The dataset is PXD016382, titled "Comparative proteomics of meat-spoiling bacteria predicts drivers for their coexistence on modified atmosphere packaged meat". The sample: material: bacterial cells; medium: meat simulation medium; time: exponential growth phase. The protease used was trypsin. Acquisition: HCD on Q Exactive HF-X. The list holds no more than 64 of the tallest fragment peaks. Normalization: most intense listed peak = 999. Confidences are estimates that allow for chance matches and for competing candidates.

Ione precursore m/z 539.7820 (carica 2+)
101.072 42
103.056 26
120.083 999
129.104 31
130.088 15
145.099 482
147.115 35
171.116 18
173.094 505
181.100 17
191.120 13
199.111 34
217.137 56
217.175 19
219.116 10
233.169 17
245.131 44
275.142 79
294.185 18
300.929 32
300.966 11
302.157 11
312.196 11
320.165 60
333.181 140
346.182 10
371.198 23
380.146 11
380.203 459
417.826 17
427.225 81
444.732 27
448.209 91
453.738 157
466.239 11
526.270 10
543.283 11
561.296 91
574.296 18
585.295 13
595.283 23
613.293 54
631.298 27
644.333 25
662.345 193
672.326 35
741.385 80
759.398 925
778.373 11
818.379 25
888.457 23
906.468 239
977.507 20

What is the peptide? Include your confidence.
TAFPTLDGEK [99%]

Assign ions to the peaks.
immonium F 120.083
y7 759.398
b2 173.094
a2 145.099
y7++ 380.203
y8 906.468
y6 662.345
y8++ 453.738
y3 333.181
y5 561.296
y4 448.209
int. PTLD 427.225
y7-H2O 741.385
b3 320.165
int. FP-CO 217.137
int. PTLDGE 613.293
int. FP 245.131
y1 147.115
int. PT 199.111
y1-H2O 129.104
y8-H2O++ 444.732
y6-H2O 644.333
y8-H2O 888.457
y7-H2O++ 371.198
y9 977.507
int. PTL-H2O 294.185
int. PT-CO 171.116
int. PT-H2O 181.100
y1-NH3 130.088
int. AF-CO 191.120
b3-H2O 302.157
int. PTL 312.196
y5-H2O 543.283
int. AF 219.116
int. FPT 346.182

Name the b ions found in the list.
b2 and b3.

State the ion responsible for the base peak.
Assignment for m/z 120.083: immonium F, i.e. the immonium ion of phenylalanine.

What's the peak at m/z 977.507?
The identity of the m/z 977.507 peak is y9: the last 9 residues (AFPTLDGEK), charge 1+.